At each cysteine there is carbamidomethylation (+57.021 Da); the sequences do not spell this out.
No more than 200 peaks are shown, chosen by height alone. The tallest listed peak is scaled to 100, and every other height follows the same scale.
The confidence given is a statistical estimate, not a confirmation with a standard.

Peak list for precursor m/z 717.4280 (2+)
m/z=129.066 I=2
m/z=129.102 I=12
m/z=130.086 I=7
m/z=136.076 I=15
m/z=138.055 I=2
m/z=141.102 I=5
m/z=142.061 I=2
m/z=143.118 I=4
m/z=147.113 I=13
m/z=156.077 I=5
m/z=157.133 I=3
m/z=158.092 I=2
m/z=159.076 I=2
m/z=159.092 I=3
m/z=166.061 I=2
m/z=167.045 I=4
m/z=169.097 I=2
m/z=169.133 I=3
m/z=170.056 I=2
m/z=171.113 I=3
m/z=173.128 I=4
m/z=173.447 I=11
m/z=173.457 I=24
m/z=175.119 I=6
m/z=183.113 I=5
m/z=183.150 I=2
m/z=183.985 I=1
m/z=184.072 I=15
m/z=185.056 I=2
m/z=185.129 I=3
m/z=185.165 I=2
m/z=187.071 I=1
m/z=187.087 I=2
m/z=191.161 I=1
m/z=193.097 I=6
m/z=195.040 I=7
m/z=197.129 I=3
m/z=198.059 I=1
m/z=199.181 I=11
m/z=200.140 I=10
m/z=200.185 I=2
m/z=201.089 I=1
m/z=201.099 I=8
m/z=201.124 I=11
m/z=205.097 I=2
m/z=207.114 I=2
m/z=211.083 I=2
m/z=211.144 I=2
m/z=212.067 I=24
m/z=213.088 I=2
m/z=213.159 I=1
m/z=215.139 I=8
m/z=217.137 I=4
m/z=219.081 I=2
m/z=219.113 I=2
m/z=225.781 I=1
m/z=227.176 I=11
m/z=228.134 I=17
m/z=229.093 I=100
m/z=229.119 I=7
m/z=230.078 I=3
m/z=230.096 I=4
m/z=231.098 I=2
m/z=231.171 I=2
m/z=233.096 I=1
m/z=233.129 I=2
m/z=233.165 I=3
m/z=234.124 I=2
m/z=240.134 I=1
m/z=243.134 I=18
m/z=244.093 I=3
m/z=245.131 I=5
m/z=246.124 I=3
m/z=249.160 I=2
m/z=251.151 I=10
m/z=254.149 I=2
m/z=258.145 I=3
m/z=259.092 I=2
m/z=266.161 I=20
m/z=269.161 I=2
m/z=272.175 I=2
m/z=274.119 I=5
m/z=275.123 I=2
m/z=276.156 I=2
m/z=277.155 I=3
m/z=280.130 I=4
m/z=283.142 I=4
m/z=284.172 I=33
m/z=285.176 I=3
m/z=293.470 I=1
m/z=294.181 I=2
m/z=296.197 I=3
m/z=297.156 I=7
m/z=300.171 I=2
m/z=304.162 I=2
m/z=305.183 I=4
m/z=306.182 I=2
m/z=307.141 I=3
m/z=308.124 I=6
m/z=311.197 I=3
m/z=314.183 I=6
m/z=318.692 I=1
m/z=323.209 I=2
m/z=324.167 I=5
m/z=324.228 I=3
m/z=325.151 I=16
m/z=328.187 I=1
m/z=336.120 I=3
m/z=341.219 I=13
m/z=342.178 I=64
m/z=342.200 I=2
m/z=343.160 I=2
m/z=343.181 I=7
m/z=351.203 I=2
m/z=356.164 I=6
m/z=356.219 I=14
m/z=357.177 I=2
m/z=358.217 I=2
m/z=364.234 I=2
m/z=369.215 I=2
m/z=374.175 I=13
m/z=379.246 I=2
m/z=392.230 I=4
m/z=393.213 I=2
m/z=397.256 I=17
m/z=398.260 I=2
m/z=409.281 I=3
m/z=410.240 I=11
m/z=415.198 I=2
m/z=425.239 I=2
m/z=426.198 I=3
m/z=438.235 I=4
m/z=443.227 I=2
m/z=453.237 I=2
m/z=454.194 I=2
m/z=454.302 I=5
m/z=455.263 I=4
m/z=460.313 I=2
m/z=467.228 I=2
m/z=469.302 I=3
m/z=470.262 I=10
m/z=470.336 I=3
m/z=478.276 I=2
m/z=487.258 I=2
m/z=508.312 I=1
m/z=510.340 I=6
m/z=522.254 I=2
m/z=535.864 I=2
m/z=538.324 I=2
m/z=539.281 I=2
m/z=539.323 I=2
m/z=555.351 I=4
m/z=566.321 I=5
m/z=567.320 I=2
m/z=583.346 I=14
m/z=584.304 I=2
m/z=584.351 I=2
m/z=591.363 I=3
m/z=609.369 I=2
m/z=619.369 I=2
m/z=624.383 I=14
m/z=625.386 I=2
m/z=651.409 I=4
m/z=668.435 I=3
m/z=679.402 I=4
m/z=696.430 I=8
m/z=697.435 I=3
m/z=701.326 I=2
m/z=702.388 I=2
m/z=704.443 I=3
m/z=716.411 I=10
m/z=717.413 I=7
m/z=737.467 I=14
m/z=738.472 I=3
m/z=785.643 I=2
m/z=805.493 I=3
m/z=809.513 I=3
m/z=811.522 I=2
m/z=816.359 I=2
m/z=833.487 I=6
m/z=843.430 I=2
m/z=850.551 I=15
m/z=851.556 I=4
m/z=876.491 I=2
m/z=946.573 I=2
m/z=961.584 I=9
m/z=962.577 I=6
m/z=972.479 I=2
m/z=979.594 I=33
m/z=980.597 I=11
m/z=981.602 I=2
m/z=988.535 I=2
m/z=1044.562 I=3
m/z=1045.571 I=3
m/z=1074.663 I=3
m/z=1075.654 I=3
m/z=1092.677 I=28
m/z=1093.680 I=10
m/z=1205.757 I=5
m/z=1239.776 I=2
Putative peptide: NNLIELLNILHK (confidence 0.99)
Chemical formula: C65H112N18O18; Theoretical neutral mass: 1432.8402 Da; Precursor error: +0.9 ppm; Explained intensity: 57%; Cleavages seen: 10 of 11; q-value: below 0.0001; From protein: Tetratricopeptide repeat protein (HMPREF0397_1350, D5RDR5); Residues: 3-14; Protein's organism: Fusobacterium nucleatum; Measured neutral mass: 1432.841 Da; Order taken from the database: none
Fragment ions: 229.093 is b2+, 342.178 is b3+, 284.172 is y2+, 979.594 is y8+, 1092.677 is y9+, 212.067 is b2-NH3+, 266.161 is y2-H2O+, 243.134 is int. IE, 397.256 is y3+, 228.134 is int. NL, 325.151 is b3-NH3+, 850.551 is y7+, 737.467 is y6+, 624.383 is y5+, 356.219 is int. LIE, 147.113 is y1+, 341.219 is int. NLI, 129.102 is y1-H2O+, 199.181 is int. LI-CO, 980.597 is y8+ iso1, 227.176 is int. LI, 200.140 is int. NL-CO, 1093.680 is y9+ iso1, 251.151 is int. LH, 470.262 is int. NLIE, 961.584 is y8-H2O+, 215.139 is int. IE-CO, 201.099 is a2+, 343.181 is b3+ iso1, 130.086 is y1-NH3+, 510.340 is y4+, 314.183 is a3+, 1205.757 is y10+, 324.167 is b3-H2O+, 454.302 is int. LLNI, 851.556 is y7+ iso1, 230.096 is b2+ iso1, 438.235 is b4-NH3+, 455.263 is b4+, 285.176 is y2+ iso1, 469.302 is int. LIEL, 1075.654 is y9-NH3+, 1074.663 is y9-H2O+, 738.472 is y6+ iso1, 364.234 is int. ILH, 981.602 is y8+ iso2, 584.304 is b5+, 625.386 is y5+ iso1, 398.260 is y3+ iso1, 538.324 is y9-NH3++, 200.185 is int. LI-CO iso1, 379.246 is y3-H2O+, 478.276 is int. NILH, 211.083 is b2-H2O+, 231.098 is b2+ iso2

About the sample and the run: The sample originates from Fusobacterium nucleatum subsp. nucleatum ATCC 23726. Enzyme: trypsin. MS/MS on Orbitrap Fusion, fragmentation by HCD.